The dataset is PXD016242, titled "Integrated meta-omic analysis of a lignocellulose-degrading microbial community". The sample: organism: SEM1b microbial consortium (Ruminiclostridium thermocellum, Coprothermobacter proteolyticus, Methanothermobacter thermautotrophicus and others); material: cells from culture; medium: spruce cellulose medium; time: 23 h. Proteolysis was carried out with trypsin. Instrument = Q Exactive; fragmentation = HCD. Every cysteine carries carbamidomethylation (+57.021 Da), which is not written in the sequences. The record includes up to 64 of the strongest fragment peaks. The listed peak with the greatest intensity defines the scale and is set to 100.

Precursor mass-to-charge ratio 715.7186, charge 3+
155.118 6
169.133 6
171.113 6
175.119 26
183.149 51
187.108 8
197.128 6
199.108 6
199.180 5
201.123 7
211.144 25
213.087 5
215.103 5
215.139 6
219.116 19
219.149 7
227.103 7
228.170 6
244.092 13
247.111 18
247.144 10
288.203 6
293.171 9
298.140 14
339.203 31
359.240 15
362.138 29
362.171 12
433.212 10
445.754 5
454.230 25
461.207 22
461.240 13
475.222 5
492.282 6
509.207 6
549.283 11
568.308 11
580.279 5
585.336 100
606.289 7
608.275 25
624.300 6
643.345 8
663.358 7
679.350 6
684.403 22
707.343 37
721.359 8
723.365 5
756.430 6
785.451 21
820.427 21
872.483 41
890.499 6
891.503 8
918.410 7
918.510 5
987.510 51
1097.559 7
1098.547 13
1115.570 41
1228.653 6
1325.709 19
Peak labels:
* 175.119 = y1 +R
* 288.203 = y2 +I
* 359.240 = y3 +A
* 585.336 = y5 +PE
* 293.171 = y5²⁺
* 684.403 = y6 +V
* 785.451 = y7 +T
* 872.483 = y8 +S
* 987.510 = y9 +D
* 1115.570 = y10 +Q
* 1228.653 = y11 +I
* 1325.709 = y12 +P
* 663.358 = y12²⁺
* 247.111 = b2 +M(+15.99)V
* 362.138 = b3 +D
* 461.207 = b4 +V
* 608.275 = b5 +F
* 707.343 = b6 +V
* 820.427 = b7 +I
* 568.308 = y5-NH3
* 1097.559 = y10-H2O
* 1098.547 = y10-NH3
* 549.283 = y10-H2O²⁺
* 298.140 = b3-CH4SO
* 643.345 = b6-CH4SO
* 756.430 = b7-CH4SO
* 219.116 = a2
* 433.212 = a4
* 580.279 = a5
* 679.350 = a6
* 169.133 = internal VP-CO
* 183.149 = internal IP-CO
* 187.108 = internal VD-CO
* 197.128 = internal VP
* 199.108 = internal PE-CO
* 201.123 = internal TV
* 211.144 = internal IP
* 215.103 = internal VD
* 219.149 = internal VF-CO
* 227.103 = internal PE
* 244.092 = internal QD
* 247.144 = internal VF
* 339.203 = internal PIQ
* 362.171 = internal DVF
* 454.230 = internal PIQD
* 461.240 = internal VDVF
Top hit: M(+15.99)VDVFVIPIQDSTVPEAIR, confident
Chemical formula: C96H157N23O30S | Theoretical neutral mass: 2144.1187 Da | Precursor mass error: +7.1 ppm | Backbone bonds with an ion: 16 of 18 | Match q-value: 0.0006 | Protein's organism: Methanothermobacter thermautotrophicus | Measured neutral mass: 2144.134 Da